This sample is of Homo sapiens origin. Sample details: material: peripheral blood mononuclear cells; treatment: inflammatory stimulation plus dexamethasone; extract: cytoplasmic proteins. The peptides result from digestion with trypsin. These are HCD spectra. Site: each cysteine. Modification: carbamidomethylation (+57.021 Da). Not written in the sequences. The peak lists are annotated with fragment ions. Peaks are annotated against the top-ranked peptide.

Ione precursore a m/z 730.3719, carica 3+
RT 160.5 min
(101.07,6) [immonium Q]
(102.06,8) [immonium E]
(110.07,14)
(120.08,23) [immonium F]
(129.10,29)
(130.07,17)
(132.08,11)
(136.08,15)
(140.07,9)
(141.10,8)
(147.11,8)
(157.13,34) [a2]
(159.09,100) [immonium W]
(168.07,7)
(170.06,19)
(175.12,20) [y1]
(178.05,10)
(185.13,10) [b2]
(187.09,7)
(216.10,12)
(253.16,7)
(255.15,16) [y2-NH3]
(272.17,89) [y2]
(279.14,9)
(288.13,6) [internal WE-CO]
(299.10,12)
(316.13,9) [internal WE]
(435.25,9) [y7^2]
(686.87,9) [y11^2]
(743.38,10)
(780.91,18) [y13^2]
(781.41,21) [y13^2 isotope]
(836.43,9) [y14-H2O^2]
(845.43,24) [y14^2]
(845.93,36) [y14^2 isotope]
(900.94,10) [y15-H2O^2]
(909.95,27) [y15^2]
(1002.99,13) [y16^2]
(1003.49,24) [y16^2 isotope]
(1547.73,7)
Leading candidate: ALWEETSFQLDRLQAEPR
Posterior probability: 90%
Lower-ranked matches: none close
PTMs: none
Chemical formula: C97H149N27O31
Intensity explained: 71%
Organism: Homo sapiens
Stretches of unproven order: A1-L2, T6-S7, F8-D11, R12-E16